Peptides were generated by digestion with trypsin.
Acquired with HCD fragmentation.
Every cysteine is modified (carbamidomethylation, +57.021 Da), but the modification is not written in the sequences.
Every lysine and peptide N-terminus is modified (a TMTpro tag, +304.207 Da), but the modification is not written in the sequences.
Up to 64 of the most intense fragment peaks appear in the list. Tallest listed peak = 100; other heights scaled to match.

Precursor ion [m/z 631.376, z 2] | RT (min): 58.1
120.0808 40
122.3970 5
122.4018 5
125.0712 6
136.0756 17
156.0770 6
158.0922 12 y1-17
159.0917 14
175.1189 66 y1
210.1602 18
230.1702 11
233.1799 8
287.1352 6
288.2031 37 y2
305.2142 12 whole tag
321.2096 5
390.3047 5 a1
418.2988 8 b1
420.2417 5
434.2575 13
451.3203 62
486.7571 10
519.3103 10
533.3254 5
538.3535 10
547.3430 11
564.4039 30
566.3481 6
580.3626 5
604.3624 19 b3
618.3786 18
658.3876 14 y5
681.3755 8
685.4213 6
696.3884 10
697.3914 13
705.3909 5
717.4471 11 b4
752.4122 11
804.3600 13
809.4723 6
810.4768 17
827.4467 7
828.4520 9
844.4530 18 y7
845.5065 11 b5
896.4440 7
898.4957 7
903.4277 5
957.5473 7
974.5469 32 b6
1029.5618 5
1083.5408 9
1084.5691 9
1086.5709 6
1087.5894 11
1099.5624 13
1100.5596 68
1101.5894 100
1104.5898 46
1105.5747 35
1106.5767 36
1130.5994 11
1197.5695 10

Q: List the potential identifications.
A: LGELQELR
Estimated probability: 98%

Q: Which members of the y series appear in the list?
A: y1, y2, y5 and y7.

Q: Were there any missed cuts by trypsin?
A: None present.